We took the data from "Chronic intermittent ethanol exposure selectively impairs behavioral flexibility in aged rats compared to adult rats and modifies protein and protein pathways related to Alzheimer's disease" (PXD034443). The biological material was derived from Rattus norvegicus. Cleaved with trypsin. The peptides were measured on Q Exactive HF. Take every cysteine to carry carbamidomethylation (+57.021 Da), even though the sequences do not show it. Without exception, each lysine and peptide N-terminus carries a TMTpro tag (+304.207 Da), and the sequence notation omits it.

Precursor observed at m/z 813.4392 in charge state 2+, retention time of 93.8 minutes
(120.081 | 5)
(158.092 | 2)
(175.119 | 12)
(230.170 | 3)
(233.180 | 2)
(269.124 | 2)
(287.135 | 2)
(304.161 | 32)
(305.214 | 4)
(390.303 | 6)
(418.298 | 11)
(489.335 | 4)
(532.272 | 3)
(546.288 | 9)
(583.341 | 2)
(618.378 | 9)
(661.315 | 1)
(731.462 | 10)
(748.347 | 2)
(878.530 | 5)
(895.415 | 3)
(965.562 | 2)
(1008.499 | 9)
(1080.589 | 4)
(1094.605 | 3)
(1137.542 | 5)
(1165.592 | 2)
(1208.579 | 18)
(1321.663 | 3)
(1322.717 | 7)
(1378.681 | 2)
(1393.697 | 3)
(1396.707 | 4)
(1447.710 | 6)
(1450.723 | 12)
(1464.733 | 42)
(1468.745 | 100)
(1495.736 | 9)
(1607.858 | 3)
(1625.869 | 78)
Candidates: {"IAELFSELDER": "low", "IAELFSDLEER": "low"}
Different peptides fit this precursor.
Observed mass: 1624.864 Da
Ions assigned (first sequence): 1625.869 = p; 304.161 = y2; 1208.579 = y10; 175.119 = y1; 418.298 = b1; 731.462 = b4; 618.378 = b3; 1008.499 = y8; 1322.717 = b9; 390.303 = a1; 878.530 = b5; 1137.542 = y9; 120.081 = F immonium; 489.335 = b2; 305.214 = cleaved tag; 895.415 = y7; 532.272 = y4; 1094.605 = b7; 748.347 = y6; 965.562 = b6; 287.135 = y2-NH3; 158.092 = y1-NH3; 661.315 = y5